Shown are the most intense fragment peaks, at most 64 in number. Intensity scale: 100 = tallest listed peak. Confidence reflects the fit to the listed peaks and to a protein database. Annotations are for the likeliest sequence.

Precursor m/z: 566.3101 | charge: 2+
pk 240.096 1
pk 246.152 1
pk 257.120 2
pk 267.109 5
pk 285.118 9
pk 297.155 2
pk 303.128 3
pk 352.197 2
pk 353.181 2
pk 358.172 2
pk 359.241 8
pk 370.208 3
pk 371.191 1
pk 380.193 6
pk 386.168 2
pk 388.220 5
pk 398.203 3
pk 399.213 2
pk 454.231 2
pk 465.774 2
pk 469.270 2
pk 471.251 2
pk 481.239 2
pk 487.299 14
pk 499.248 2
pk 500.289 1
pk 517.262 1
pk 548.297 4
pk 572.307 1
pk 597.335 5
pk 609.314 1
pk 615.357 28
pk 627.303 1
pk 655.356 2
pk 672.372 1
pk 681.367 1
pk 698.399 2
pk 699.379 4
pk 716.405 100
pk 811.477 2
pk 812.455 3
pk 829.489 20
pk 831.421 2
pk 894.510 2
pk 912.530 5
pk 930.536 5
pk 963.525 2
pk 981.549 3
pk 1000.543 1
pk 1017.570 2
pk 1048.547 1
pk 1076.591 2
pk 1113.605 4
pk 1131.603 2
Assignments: b4-H2O 285.12, b4 303.13, int TQQ 358.17, y3 359.24, int QQL 370.21, b5-H2O 398.20, y8^2 465.77, y4 487.30, b6-H2O 499.25, b6 517.26, y5 615.36, y6-H2O 698.40, y6-NH3 699.38, y6 716.41, y7-H2O 811.48, y7 829.49, y8-H2O 912.53, y8 930.54, y9-NH3 1000.54, y9 1017.57
Leading candidate: GGSTITQQLAR
Chance of being right: 0.99
PTMs: none
Monoisotopic mass: 1130.6044 Da
Precursor mass error: +1.1 ppm
Bond coverage: 7 of 10
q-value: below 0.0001
Protein: Multimodular transpeptidase-transglycosylase PbpX (pbpX, A0A0H3C6C5)
Location: 132-142
Species: Caulobacter vibrioides
Precursor neutral mass: 1130.606 Da
Stretches of unproven order: L9-R11

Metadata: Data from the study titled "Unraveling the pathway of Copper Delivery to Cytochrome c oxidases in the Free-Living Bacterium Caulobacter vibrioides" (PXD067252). The analysed material came from Caulobacter vibrioides NA1000. The sample: strain: NA1000; material: whole cells. The digesting enzyme was trypsin. MS instrument: timsTOF Pro.